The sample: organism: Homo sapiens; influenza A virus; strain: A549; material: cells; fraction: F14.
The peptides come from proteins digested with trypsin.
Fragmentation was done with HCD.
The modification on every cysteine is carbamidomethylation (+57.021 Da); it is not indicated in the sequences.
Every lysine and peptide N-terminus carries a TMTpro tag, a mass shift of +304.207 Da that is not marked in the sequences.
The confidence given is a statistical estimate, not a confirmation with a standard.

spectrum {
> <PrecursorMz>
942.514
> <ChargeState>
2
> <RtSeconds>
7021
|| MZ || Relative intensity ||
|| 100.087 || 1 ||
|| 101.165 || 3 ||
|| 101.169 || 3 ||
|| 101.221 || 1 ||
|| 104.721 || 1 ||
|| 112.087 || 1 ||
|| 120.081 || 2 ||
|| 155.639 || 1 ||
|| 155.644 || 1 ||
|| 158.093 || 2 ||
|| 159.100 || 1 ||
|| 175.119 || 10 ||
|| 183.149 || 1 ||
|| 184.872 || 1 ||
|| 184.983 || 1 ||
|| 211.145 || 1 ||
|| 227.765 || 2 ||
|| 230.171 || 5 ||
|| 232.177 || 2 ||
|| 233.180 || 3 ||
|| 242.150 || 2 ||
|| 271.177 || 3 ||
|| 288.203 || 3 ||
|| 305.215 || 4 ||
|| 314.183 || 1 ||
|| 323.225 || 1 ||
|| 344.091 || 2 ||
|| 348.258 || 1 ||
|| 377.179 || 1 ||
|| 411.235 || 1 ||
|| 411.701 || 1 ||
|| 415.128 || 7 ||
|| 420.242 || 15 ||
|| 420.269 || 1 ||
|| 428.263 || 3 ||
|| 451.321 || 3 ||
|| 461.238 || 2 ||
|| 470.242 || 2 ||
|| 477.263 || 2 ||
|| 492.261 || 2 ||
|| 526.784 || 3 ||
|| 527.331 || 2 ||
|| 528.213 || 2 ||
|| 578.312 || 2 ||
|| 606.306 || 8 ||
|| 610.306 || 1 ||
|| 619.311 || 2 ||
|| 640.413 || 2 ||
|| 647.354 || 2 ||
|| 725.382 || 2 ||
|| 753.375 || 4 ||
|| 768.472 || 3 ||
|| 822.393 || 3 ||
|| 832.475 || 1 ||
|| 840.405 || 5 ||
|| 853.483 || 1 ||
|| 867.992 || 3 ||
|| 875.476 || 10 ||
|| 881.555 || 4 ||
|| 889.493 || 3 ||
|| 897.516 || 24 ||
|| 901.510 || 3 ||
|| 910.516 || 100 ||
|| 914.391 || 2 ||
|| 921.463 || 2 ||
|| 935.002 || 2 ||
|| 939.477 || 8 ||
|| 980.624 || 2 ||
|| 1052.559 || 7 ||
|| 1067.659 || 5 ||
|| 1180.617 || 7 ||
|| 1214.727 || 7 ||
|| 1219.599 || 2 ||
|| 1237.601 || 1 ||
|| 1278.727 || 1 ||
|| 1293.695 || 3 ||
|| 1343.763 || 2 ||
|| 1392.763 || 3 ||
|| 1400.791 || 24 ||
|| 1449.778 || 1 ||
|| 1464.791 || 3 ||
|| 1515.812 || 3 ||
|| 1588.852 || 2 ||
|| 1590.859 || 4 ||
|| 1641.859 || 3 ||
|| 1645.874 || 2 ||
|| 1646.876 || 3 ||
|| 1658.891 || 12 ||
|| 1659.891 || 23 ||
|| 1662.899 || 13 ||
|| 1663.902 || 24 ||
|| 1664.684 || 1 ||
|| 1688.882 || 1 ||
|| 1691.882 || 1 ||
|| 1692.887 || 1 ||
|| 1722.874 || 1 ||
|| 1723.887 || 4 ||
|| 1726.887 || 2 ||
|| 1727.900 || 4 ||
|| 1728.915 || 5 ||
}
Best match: DGEFSVLQLVGM[+15.9949]LR
Estimated probability: 0.99
Modifications: oxidation on M12; Theoretical neutral mass: 1883.0147 Da; Matched intensity: 53%; Source protein: Ephrin type-A receptor 2 (EPHA2, P29317); Species: Homo sapiens; Observed mass: 1883.013 Da
Assignments: 175.119 y1; 288.203 y2; 492.261 y4; 832.475 y7; 1278.727 y11; 1464.791 y13; 420.242 b1; 477.263 b2; 606.306 b3; 753.375 b4; 840.405 b5; 939.477 b6; 1052.559 b7; 1180.617 b8; 1293.695 b9; 1392.763 b10; 158.093 y1-NH3; 271.177 y2-NH3; 428.263 y4-CH4SO; 527.331 y5-CH4SO; 640.413 y6-CH4SO; 768.472 y7-CH4SO; 881.555 y8-CH4SO; 980.624 y9-CH4SO; 1067.659 y10-CH4SO; 1214.727 y11-CH4SO; 1343.763 y12-CH4SO; 1400.791 y13-CH4SO; 822.393 b5-H2O; 921.463 b6-H2O; 1692.887 b13-NH3; 578.312 a3; 725.382 a4; 910.516 prec-CH4SO(2+); 112.087 immonium R-NH3; 120.081 immonium F; 305.215 cleaved tag